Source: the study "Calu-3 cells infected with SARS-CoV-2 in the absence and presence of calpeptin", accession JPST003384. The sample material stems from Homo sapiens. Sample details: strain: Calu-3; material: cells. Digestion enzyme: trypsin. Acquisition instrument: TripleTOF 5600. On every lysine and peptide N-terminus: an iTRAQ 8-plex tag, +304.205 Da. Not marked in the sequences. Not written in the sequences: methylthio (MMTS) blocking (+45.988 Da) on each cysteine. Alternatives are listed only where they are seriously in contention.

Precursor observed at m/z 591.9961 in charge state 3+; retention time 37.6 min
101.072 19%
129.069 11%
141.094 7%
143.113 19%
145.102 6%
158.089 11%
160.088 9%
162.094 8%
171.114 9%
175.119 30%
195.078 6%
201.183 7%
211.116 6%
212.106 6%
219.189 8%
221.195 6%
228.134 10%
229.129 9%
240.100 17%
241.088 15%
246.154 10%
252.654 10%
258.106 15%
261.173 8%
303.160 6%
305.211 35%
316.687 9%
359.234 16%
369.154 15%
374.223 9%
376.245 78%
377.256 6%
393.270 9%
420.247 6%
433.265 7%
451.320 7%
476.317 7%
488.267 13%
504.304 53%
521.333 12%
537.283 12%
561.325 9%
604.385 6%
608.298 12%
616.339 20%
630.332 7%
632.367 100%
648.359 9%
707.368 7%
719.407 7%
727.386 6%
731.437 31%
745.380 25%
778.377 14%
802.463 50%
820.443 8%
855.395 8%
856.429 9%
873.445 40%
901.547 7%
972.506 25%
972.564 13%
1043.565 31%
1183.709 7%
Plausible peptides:
* AQQVAVQEQEIAR	firm
Modified residues: only the fixed ones; Calculated monoisotopic mass: 1772.9688 Da; Mass error: -1.3 ppm; Matched intensity: 63%; Bonds covered: 11 of 12; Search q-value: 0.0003; Species: Homo sapiens
Peak annotations:
175.119 y1
246.154 y2
359.234 y3
616.339 y5
745.380 y6
873.445 y7
972.506 y8
1043.565 y9
376.245 b1
504.304 b2
632.367 b3
731.437 b4
802.463 b5
901.547 b6
229.129 y2-NH3
727.386 y6-H2O
856.429 y7-NH3
476.317 a2
171.114 VA internal
228.134 QV internal
258.106 QE internal
101.072 Q immonium
305.211 whole tag